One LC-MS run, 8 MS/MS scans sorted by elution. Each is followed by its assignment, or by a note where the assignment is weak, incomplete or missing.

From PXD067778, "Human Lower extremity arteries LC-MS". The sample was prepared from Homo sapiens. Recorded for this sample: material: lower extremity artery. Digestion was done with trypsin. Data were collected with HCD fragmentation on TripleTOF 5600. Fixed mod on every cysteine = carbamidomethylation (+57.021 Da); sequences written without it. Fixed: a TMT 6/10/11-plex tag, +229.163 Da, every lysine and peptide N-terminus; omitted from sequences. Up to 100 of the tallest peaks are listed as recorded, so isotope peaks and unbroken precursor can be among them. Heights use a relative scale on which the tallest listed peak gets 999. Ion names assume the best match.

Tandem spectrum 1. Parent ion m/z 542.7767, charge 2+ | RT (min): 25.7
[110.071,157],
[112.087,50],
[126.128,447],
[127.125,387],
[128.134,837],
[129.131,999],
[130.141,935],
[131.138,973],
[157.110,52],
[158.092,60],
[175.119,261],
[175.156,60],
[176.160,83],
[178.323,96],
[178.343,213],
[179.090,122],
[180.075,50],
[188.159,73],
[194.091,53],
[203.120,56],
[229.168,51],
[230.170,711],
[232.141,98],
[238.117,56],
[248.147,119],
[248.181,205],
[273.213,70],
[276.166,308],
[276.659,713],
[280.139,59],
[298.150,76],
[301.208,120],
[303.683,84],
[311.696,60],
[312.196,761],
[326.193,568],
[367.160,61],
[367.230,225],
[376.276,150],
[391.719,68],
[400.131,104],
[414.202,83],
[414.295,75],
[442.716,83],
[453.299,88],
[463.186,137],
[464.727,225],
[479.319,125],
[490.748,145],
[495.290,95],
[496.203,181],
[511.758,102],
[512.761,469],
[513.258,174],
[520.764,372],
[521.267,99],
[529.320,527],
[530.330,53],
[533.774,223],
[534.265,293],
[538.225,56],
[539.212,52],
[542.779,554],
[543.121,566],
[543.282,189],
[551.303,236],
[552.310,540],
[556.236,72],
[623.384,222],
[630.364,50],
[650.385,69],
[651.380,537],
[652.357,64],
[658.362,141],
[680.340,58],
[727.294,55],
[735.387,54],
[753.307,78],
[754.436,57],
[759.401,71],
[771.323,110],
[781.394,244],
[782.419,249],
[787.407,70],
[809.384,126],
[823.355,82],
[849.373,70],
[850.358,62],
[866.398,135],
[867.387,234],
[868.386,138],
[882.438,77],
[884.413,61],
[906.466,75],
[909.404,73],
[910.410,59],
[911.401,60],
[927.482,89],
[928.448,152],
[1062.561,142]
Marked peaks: Imm-R-17 at 112.09 | tag reporter at 126.13 | tag reporter at 127.13 | tag reporter at 128.13 | tag reporter at 129.13 | tag reporter at 130.14 | tag reporter at 131.14 | y1-18 at 157.11 | y1-17 at 158.09 | y1 at 175.12 | tag ion at 230.17 | a1 at 273.21 | y2 at 276.17 | b1 at 301.21 | b2 at 414.30 | b3 at 529.32 | prec-18(2+) at 533.77 | prec-17(2+) at 534.27 | y4-18 at 538.23 | y4-17 at 539.21 | prec(2+) at 542.78 | prec(2+) isotope at 543.28 | y4 at 556.24 | b4 at 680.34 | a5 at 781.39 | b5 at 809.38
Leading candidate: ALDEETR with a sodium ion in place of a proton (+21.982 Da); the site is not settled (confidence 0.90)

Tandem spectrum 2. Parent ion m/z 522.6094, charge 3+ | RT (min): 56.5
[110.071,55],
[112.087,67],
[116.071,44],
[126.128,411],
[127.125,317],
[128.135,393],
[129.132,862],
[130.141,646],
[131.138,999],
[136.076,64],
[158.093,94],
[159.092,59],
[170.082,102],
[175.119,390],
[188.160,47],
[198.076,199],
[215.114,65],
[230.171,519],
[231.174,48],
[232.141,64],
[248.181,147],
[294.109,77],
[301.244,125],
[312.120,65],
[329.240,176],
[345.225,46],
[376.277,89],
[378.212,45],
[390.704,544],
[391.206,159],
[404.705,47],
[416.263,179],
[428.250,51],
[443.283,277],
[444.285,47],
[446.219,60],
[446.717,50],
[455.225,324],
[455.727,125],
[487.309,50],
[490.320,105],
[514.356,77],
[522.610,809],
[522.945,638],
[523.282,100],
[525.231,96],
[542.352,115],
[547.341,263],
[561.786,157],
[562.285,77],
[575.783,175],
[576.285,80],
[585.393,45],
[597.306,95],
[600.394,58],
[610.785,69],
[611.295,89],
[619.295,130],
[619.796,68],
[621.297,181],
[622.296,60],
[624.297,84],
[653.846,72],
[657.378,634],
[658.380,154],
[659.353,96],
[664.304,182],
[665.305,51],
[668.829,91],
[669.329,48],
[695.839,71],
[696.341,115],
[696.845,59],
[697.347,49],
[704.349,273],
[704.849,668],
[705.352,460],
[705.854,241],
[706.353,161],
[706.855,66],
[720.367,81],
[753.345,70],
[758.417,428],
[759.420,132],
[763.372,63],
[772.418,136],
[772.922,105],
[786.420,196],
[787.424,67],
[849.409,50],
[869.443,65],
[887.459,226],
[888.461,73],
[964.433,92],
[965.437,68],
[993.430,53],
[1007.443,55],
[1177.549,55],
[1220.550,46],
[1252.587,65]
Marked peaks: Imm-R-17 at 112.09 | tag reporter at 126.13 | tag reporter at 127.13 | tag reporter at 128.14 | tag reporter at 129.13 | tag reporter at 130.14 | tag reporter at 131.14 | y1-17 at 158.09 | y1 at 175.12 | y2-17 at 215.11 | tag ion at 230.17 | tag ion isotope at 231.17 | y2 at 232.14 | a1 at 301.24 | b1 at 329.24 | y3 at 345.23 | y8(2+) at 390.70 | y8(2+) isotope at 391.21 | y4 at 416.26 | b2 at 443.28 | b2 isotope at 444.29 | y9-18(2+) at 446.22 | y9-18(2+) isotope at 446.72 | y9(2+) at 455.23 | y9(2+) isotope at 455.73 | a3 at 514.36 | prec(3+) at 522.61 | prec(3+) isotope at 522.95 | prec(3+) 2nd isotope at 523.28 | b3 at 542.35 | y12-17(2+) at 610.79 | y12(2+) at 619.30 | y12(2+) isotope at 619.80 | b4 at 657.38 | b4 isotope at 658.38 | y7-17 at 664.30 | y7-17 isotope at 665.31 | y8-17 at 763.37 | b5 at 786.42 | b5 isotope at 787.42 | y10-17 at 1007.44 | y12-17 at 1220.55
Leading candidate: VNVDEVGGEALGR and a sodium ion in place of a proton (+21.982 Da), position not fixed by the fragments (confidence 0.90)

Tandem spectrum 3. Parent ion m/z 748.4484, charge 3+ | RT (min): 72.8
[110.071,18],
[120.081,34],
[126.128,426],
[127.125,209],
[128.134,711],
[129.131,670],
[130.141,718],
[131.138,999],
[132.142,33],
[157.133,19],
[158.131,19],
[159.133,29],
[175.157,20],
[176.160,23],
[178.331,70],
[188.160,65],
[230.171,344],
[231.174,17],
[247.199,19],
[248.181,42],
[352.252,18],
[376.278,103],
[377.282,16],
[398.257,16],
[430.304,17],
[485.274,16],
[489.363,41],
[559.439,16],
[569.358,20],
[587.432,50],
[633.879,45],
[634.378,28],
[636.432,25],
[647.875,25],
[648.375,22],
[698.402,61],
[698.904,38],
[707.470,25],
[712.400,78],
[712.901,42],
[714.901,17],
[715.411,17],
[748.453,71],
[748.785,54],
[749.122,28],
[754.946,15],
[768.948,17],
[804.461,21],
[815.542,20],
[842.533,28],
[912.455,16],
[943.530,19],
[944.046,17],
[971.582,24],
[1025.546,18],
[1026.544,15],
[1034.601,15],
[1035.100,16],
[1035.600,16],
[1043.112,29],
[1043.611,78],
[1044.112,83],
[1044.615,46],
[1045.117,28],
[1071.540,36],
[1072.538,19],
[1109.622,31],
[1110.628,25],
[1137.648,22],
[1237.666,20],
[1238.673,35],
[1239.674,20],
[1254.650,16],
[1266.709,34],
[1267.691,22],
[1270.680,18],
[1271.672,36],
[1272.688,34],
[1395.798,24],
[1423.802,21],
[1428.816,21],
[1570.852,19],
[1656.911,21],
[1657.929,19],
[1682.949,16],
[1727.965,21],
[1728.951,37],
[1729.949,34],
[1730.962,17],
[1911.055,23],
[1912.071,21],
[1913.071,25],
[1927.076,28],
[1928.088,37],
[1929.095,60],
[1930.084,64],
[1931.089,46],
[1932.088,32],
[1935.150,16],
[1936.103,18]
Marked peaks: Imm-F at 120.08 | tag reporter at 126.13 | tag reporter at 127.13 | tag reporter at 128.13 | tag reporter at 129.13 | tag reporter at 130.14 | tag reporter at 131.14 | tag reporter isotope at 132.14 | tag ion at 230.17 | tag ion isotope at 231.17 | y1 at 376.28 | y1 isotope at 377.28 | y2 at 489.36 | a1 at 559.44 | b1 at 587.43 | y3 at 636.43 | y4 at 707.47 | b8(2+) at 712.40 | b8(2+) isotope at 712.90 | y10(2+) at 714.90 | prec(3+) at 748.45 | prec(3+) isotope at 748.79 | prec(3+) 2nd isotope at 749.12 | b9(2+) at 768.95 | b10(2+) at 804.46 | b3 at 815.54 | y6 at 971.58 | a8 at 1395.80 | b8 at 1423.80 | y10 at 1428.82 | y12 at 1656.91 | y12 isotope at 1657.93
Leading candidate: KVESLQEEIAFLK + a sodium ion in place of a proton (+21.982 Da) (site open) (confidence 0.90)

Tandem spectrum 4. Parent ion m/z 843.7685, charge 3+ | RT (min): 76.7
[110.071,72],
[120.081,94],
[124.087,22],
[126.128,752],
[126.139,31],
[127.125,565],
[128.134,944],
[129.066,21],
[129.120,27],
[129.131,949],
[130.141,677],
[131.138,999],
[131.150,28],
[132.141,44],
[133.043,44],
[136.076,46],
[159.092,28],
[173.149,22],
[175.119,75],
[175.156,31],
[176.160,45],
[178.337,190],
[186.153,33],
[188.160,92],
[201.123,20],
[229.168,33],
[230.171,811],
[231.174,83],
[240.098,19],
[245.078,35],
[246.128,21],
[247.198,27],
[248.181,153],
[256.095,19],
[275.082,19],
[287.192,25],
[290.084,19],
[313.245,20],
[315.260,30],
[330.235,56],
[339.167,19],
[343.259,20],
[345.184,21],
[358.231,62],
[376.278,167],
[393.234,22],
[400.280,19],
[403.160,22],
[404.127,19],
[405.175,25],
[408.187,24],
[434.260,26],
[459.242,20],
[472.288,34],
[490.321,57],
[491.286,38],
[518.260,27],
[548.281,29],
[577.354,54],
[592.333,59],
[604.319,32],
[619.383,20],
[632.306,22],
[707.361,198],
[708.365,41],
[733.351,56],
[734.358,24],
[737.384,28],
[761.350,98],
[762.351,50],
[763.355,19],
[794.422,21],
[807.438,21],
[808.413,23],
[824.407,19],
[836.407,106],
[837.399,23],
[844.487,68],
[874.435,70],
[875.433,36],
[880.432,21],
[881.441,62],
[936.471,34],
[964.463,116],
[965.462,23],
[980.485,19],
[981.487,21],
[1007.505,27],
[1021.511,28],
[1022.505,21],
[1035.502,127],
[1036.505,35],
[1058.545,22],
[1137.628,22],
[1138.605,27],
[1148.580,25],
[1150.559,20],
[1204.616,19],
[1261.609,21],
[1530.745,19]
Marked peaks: Imm-F at 120.08 | tag reporter at 126.13 | tag reporter at 127.13 | tag reporter at 128.13 | tag reporter at 129.13 | tag reporter at 130.14 | tag reporter at 131.14 | tag reporter at 131.15 | tag reporter isotope at 132.14 | Imm-C(cam) at 133.04 | tag ion at 230.17 | tag ion isotope at 231.17 | b1 at 287.19 | y4-18(2+) at 358.23 | y1 at 376.28 | b2 at 434.26 | y2 at 490.32 | b3 at 491.29 | y3 at 577.35 | b4 at 592.33 | b5 at 707.36 | b5 isotope at 708.37 | a6 at 808.41 | b6 at 836.41 | a7 at 936.47 | b7 at 964.46 | b7 isotope at 965.46 | a8 at 1007.51 | b8 at 1035.50 | b8 isotope at 1036.51 | b9 at 1148.58
Leading candidate: GFGTDEQAIIDCLGSRSNK at M+3 (confidence 0.85) or none of these (confidence 0.15)

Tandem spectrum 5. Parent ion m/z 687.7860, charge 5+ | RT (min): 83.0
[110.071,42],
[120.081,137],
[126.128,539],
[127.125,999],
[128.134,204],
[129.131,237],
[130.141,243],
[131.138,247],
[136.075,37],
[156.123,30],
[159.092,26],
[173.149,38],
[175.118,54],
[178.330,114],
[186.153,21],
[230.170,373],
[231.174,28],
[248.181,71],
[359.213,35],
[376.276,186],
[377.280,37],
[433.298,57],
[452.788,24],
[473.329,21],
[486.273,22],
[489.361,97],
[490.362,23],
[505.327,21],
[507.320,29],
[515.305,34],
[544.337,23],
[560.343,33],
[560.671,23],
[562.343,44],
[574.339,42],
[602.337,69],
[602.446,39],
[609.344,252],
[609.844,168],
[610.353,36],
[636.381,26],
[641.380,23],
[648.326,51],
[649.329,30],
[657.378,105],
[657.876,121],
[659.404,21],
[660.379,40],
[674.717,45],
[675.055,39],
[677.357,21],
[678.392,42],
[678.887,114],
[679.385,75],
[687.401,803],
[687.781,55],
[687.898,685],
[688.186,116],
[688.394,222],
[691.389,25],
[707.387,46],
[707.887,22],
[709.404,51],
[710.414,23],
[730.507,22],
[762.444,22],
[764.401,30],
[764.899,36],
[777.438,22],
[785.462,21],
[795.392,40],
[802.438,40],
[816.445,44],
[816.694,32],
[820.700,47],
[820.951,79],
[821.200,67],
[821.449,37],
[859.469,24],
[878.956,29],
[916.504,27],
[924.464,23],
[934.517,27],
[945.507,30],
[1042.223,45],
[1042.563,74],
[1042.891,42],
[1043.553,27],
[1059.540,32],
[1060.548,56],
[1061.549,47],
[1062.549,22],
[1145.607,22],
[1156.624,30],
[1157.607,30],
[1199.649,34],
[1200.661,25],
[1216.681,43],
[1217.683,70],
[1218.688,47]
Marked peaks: -
Leading candidate: no peptide assigned

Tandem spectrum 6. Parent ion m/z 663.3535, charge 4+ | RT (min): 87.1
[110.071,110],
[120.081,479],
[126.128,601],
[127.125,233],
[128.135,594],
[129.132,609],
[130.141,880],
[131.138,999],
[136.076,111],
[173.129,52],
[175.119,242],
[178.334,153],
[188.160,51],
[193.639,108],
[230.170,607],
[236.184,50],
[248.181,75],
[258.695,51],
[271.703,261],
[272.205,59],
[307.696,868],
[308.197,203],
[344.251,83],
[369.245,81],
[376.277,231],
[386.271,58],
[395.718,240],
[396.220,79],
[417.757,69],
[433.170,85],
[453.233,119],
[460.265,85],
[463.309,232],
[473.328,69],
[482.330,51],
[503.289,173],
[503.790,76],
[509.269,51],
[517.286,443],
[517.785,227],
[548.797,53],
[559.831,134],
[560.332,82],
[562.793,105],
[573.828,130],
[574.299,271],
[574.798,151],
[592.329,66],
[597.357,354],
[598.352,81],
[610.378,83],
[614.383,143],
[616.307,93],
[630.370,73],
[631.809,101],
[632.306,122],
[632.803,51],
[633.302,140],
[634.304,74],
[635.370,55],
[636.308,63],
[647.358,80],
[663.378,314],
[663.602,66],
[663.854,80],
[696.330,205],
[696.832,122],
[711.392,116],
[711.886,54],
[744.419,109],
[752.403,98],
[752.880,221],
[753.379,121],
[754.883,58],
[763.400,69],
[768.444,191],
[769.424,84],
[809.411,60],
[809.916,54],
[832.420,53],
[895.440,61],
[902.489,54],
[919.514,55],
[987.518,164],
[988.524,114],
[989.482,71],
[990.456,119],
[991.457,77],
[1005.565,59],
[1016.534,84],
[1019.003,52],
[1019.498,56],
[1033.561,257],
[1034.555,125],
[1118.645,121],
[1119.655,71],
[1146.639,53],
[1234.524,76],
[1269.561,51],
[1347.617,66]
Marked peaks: Imm-F at 120.08 | tag reporter at 126.13 | tag reporter at 127.13 | tag reporter at 128.14 | tag reporter at 129.13 | tag reporter at 130.14 | tag reporter at 131.14 | b1(2+) at 193.64 | tag ion at 230.17 | b3(2+) at 307.70 | b3(2+) isotope at 308.20 | y1 at 376.28 | b1 at 386.27 | y6(2+) at 453.23 | b6(2+) at 460.27 | y2 at 463.31 | b2-17 at 482.33 | b7(2+) at 517.29 | b7(2+) isotope at 517.79 | b8(2+) at 573.83 | y8(2+) at 574.30 | y8(2+) isotope at 574.80 | b3-17 at 597.36 | y3 at 610.38 | b3 at 614.38 | b9(2+) at 630.37 | y9(2+) at 631.81 | y9(2+) isotope at 632.31 | y9(2+) 2nd isotope at 632.80 | y10(2+) at 696.33 | y10(2+) isotope at 696.83 | b4-17 at 744.42 | b11(2+) at 752.40 | y5 at 768.44 | y12(2+) at 809.41 | y12(2+) isotope at 809.92 | b6-17 at 902.49 | b6 at 919.51 | a7 at 1005.57 | b7-17 at 1016.53 | y16(2+) at 1019.00 | y16(2+) isotope at 1019.50 | b7 at 1033.56 | b8 at 1146.64
Leading candidate: RLDFTGNLIEDIEDGTFSK and a sodium ion in place of a proton (+21.982 Da), position not fixed by the fragments (confidence 0.90)

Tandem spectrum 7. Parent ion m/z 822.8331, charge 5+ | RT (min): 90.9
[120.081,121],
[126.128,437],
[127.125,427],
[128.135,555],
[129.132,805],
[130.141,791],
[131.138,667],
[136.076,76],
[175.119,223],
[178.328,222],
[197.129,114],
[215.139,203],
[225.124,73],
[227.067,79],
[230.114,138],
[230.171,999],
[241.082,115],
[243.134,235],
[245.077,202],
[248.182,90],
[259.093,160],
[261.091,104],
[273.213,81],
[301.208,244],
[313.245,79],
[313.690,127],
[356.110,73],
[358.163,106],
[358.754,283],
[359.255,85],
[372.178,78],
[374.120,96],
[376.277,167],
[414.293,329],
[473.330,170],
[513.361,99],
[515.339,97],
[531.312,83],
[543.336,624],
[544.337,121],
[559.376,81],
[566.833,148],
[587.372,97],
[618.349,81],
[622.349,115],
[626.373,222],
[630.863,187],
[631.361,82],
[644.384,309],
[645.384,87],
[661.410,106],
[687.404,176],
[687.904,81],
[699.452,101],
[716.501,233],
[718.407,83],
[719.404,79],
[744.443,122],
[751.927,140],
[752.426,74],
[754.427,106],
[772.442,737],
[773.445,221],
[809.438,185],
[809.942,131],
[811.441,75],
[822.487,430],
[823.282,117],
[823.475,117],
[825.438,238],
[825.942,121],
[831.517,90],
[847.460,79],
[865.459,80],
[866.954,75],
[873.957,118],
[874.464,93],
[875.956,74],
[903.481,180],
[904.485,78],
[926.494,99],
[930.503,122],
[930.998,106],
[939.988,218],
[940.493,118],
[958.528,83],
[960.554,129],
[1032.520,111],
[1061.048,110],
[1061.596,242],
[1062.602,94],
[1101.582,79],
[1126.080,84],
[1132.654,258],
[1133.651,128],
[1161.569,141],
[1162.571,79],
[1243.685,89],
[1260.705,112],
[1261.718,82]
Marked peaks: tag reporter at 126.13 | tag reporter at 127.13 | tag reporter at 128.14 | tag reporter at 129.13 | tag reporter at 130.14 | tag reporter at 131.14 | y1 at 175.12 | int. LE-28 at 215.14 | int. LE-18 at 225.12 | int. ED-18 at 227.07 | int. TQ at 230.11 | tag ion at 230.17 | int. EE-18 at 241.08 | int. LE at 243.13 | int. ED at 245.08 | int. EE at 259.09 | int. ME at 261.09 | a1 at 273.21 | b1 at 301.21 | int. EDE-18 at 356.11 | int. LED at 358.16 | y4(2+) at 358.75 | y4(2+) isotope at 359.26 | int. LEE at 372.18 | int. EDE at 374.12 | b2 at 414.29 | a3 at 515.34 | y7(2+) at 531.31 | b3 at 543.34 | b3 isotope at 544.34 | y8(2+) at 566.83 | int. KTQ at 587.37 | int. EMK at 618.35 | y9-17(2+) at 622.35 | b4-18 at 626.37 | y9(2+) at 630.86 | y9(2+) isotope at 631.36 | b4 at 644.38 | b4 isotope at 645.38 | y10(2+) at 687.40 | y10(2+) isotope at 687.90 | y4 at 716.50 | a5 at 744.44 | y11(2+) at 751.93 | y11(2+) isotope at 752.43 | b5-18 at 754.43 | b5 at 772.44 | b5 isotope at 773.45 | y12(2+) at 809.44 | y12(2+) isotope at 809.94 | b10(2+) at 825.44 | b10(2+) isotope at 825.94 | y5 at 831.52 | b11-18(2+) at 866.95 | y13(2+) at 873.96 | y13(2+) isotope at 874.46 | b11(2+) at 875.96 | b6 at 903.48 | b6 isotope at 904.49 | y14(2+) at 930.50 | y14(2+) isotope at 931.00 | b12(2+) at 939.99 | b12(2+) isotope at 940.49 | b7 at 1032.52 | b14(2+) at 1061.05 | y8 at 1132.65 | y8 isotope at 1133.65 | b8 at 1161.57 | b8 isotope at 1162.57 | y9-17 at 1243.69 | y9 at 1260.71 | y9 isotope at 1261.72
Leading candidate: ALETQMEEMKTQLEELEDELQATEDAKLR at M+1 (confidence 0.99)

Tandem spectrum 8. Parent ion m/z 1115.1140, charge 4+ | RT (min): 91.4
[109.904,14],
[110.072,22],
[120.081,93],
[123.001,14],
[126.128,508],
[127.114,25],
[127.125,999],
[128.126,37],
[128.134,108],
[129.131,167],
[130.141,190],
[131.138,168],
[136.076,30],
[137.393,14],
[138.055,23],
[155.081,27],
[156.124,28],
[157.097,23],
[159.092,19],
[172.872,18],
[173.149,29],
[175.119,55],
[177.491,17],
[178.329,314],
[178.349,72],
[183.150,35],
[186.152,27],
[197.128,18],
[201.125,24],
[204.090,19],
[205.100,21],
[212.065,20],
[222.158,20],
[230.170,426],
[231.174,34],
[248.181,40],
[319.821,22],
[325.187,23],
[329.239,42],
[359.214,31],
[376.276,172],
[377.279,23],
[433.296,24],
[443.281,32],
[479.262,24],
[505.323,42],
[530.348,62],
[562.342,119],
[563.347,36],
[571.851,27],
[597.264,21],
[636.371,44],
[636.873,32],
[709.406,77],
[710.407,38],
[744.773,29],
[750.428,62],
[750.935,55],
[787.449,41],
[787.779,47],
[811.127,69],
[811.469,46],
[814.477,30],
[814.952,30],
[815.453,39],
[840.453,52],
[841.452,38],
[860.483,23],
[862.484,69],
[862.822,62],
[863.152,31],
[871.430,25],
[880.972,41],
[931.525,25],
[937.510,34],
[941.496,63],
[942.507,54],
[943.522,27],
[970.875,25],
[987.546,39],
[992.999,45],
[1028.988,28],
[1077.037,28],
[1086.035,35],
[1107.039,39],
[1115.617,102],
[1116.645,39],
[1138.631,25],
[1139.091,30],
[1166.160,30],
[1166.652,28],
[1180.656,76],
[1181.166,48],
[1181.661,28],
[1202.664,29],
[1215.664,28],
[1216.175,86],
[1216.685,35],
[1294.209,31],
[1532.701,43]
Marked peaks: Imm-F at 120.08 | tag reporter at 126.13 | tag reporter at 127.13 | tag reporter at 128.13 | tag reporter at 128.13 | tag reporter at 129.13 | tag reporter at 130.14 | tag reporter at 131.14 | tag ion at 230.17 | tag ion isotope at 231.17 | b1 at 329.24 | y1 at 376.28 | y1 isotope at 377.28 | b2 at 443.28 | y2 at 505.32 | y3 at 562.34 | y3 isotope at 563.35 | b6(2+) at 571.85 | b7(2+) at 636.37 | b7(2+) isotope at 636.87 | y4 at 709.41 | y4 isotope at 710.41 | b9(2+) at 750.43 | b9(2+) isotope at 750.94 | b10(2+) at 814.95 | b10(2+) isotope at 815.45 | y5 at 840.45 | y5 isotope at 841.45 | y19(3+) at 862.48 | y19(3+) isotope at 862.82 | y19(3+) 2nd isotope at 863.15 | y14(2+) at 937.51 | y6 at 941.50 | y6 isotope at 942.51 | b15(2+) at 1215.66
Leading candidate: VNVKNEEIDEMIKEAPGPIN[Deamidated]FTVFLTMFGEK (confidence 0.45) or VNVKNEEIDEMIKEAPGPINFTVFLTMFGEK at M+1 (confidence 0.40)